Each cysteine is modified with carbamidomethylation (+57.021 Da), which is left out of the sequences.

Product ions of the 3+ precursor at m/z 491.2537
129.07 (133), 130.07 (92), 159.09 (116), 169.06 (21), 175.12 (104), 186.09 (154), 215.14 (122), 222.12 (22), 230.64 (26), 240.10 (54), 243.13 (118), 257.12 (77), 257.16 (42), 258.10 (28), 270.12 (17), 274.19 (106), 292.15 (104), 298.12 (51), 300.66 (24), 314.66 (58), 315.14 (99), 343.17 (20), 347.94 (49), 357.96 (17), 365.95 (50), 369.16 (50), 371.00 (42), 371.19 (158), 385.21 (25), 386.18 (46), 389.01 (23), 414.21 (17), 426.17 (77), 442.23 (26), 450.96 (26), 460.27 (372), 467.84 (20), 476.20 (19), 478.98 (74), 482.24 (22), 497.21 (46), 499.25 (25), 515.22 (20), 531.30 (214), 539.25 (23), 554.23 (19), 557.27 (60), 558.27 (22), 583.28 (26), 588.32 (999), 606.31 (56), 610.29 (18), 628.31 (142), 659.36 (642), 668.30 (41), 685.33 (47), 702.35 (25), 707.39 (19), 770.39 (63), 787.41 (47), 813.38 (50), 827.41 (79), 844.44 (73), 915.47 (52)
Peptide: LEQWAGQAGAWVR - secure
PTMs: none; Theoretical neutral mass: 1470.7368 Da; Mass error: +1.7 ppm; Backbone bonds with an ion: 11 of 12; Protein match: Epidermal growth factor-like protein 8 (EGFL8, Q99944); Position in protein: 225-237; Protein's organism: Homo sapiens
Peak labels: int AG 129.07 | W immonium 159.09 | y1 175.12 | int GQ 186.09 | a2 215.14 | y3-NH3++ 222.12 | y3++ 230.64 | b2 243.13 | int AGQ 257.12 | y2-NH3 257.16 | y2 274.19 | int QW 315.14 | b3 371.19 | int QWA 386.18 | y8-NH3++ 414.21 | y3 460.27 | int EQWA 515.22 | y4 531.30 | b4 557.27 | y5 588.32 | b5 628.31 | y6 659.36 | b6-NH3 668.30 | b6 685.33 | y7-NH3 770.39 | y7 787.41 | b7 813.38 | y8-NH3 827.41 | y8 844.44 | y9 915.47

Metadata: Taxonomy: Homo sapiens. The digest was prepared with trypsin. Method used for fragmentation: HCD.